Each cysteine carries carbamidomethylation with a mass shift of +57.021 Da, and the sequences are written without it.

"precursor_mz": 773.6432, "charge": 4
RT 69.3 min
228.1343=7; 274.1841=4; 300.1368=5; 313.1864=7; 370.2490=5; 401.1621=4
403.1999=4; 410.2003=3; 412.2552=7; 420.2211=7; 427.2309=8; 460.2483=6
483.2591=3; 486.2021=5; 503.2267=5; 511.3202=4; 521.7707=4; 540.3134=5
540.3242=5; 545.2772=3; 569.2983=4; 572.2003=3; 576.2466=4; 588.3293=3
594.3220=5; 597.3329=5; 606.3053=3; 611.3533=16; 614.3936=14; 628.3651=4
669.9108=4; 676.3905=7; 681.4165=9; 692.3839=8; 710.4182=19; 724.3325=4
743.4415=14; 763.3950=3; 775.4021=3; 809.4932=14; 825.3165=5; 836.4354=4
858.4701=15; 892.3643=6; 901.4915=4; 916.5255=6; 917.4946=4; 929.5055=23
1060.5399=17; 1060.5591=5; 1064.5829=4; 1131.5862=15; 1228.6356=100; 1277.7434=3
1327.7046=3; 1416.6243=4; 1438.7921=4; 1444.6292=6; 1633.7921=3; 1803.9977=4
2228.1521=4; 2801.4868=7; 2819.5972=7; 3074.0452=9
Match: NIAQIAVVMGSCTAGGAYVPAMADENIIVR - high, 99%
Molecular formula: C132H219N37O42S3
Monoisotopic mass: 3090.5300 Da
Mass error: +4.4 ppm
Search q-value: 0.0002
Species: Homo sapiens
Order not fixed by the main ion series: N1-I2, A3-Q4, M9-Y18, N26-I28, V29-R30
Ion assignments: b2 228.1343, y2 274.1841, PAM internal 300.1368, IAQ internal 313.1864, y3-NH3 370.2490, b4-NH3 410.2003, QIAV internal 412.2552, b4 427.2309, PAMAD internal 486.2021, y9-H2O 2+ 521.7707, b5 540.3134, b6-NH3 594.3220, y11-NH3 2+ 606.3053, b6 611.3533, y5 614.3936, b7 710.4182, y6 743.4415, b8 809.4932, y7 858.4701, y8 929.5055, y9 1060.5399, y10 1131.5862, y11 1228.6356, y12 1327.7046

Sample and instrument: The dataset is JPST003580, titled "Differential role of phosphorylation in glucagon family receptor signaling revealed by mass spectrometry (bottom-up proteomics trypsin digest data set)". Origin (species): Homo sapiens. Conditions of this sample: strain: FreeStyle 293-F; material: cells; treatment: biotinylated GCGR agonist; dose: 1 µM; time: 10 min. Digestion of the proteins employed trypsin.